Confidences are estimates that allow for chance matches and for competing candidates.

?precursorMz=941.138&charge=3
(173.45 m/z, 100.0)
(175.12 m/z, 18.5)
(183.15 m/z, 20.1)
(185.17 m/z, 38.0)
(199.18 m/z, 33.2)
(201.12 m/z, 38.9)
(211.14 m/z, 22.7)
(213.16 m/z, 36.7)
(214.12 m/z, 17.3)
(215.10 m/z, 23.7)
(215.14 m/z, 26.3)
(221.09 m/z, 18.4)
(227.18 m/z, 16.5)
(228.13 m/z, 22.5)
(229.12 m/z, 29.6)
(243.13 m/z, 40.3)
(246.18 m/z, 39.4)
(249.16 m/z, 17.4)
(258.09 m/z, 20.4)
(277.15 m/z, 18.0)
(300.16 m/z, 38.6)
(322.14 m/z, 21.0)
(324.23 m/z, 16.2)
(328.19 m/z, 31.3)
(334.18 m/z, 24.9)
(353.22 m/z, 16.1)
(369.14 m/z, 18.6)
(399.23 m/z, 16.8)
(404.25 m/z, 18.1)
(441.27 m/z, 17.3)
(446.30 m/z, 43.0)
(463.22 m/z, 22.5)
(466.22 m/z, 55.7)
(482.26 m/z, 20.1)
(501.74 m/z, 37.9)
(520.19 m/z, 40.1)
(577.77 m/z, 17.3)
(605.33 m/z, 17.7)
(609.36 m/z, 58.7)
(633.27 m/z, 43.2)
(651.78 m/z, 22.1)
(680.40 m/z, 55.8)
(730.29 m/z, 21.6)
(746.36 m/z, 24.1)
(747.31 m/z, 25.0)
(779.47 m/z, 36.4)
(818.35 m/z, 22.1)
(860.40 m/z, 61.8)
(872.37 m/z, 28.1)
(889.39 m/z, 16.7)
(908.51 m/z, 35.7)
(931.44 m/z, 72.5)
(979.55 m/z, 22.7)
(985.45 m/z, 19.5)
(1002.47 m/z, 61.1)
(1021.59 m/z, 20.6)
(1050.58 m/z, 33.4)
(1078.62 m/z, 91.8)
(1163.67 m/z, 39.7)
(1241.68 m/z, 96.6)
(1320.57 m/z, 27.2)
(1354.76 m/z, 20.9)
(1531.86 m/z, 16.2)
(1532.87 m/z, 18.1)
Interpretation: IPC(+57.02)FDLNAAC(+57.02)TGFIYGLEVAYSLVK
Estimated confidence: 0.99
Formula: C130H197N29O37S2
Monoisotopic mass: 2820.3867 Da
Explained intensity: 62%
Bond coverage: 17 of 24
From protein: Beta-ketoacyl-[acyl-carrier-protein] synthase III (fabH, Q8RGX7)
Position in protein: 104-128
Taxon: Fusobacterium nucleatum
Precursor neutral mass: 2820.392 Da
Identified fragments:
183.15	a2
201.12	internal SL
211.14	b2
215.14	y4-NH3²⁺
221.09	internal YG
228.13	internal LN
229.12	internal DL
243.13	internal LE
246.18	y2
249.16	internal IY-CO
258.09	internal PC(+57.02)
277.15	internal IY
300.16	internal GLE
322.14	internal AYS
334.18	internal IYG
399.23	internal GLEV
446.30	y4
463.22	internal YGLE
520.19	internal PC(+57.02)FD
609.36	y5
633.27	b5
680.40	y6
746.36	b6
747.31	internal PC(+57.02)FDLN
779.47	y7
860.40	b7
908.51	y8
931.44	b8
985.45	b9-NH3
1002.47	b9
1021.59	y9
1078.62	y10
1241.68	y11
1320.57	b12
1354.76	y12
Probable co-eluting peptide: IVAGTYIIASILFDGSIK (2+, m/z 941.04): b2 213.16, y4 404.25, b6 605.33, y9 979.55, y10 1050.58, y11 1163.67

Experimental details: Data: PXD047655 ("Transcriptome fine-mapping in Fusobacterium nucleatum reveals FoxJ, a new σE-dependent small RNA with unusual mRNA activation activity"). The sample was prepared from Fusobacterium nucleatum subsp. nucleatum ATCC 23726. Conditions of this sample: strain: ATCC 23726; material: cells; genome: NZ_CP028109.1. Peptides were produced with trypsin as the protease. Instrument used: Orbitrap Fusion. Fragmentation used: HCD.